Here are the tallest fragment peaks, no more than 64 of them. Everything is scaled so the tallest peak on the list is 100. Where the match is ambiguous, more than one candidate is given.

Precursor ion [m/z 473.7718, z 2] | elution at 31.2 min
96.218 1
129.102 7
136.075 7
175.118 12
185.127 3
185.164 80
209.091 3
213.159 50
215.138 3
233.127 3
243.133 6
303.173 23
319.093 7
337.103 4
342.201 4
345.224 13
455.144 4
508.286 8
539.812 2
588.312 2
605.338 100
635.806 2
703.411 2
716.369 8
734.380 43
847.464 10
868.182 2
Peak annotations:
y1 175.12
y3 345.22
y4 508.29
y5 605.34
y5(2+) 303.17
y6 734.38
y7 847.46
b2 213.16
b3 342.20
y5-17 588.31
y6-18 716.37
a2 185.16
LE-28 internal 215.14
LE internal 243.13
imm. Y 136.08
Interpretation: VLEPYGIR
Certainty: 0.99
PTMs: none | Calculated mass: 945.5284 Da | Protein match: Acetolactate synthase small subunit (ilvH, A0QUX7) | Organism: Mycolicibacterium smegmatis | Neutral mass: 945.529 Da | Order taken from the database: G6-I7

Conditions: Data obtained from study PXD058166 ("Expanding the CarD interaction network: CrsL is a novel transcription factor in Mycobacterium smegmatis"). This one is from Mycolicibacterium smegmatis. Recorded for this sample: material: cells; genotype: ApeB-FLAG; treatment: anhydrotetracycline induction; dose: 10 ng/mL anhydrotetracycline; time: stationary phase (24 h); medium: Middlebrook 7H9 with 0.2% glycerol and 0.05% Tween 80; extract: anti-FLAG immunoprecipitation eluate. Digestion enzyme: trypsin. Spectra from Orbitrap Fusion Lumos, fragmentation method HCD.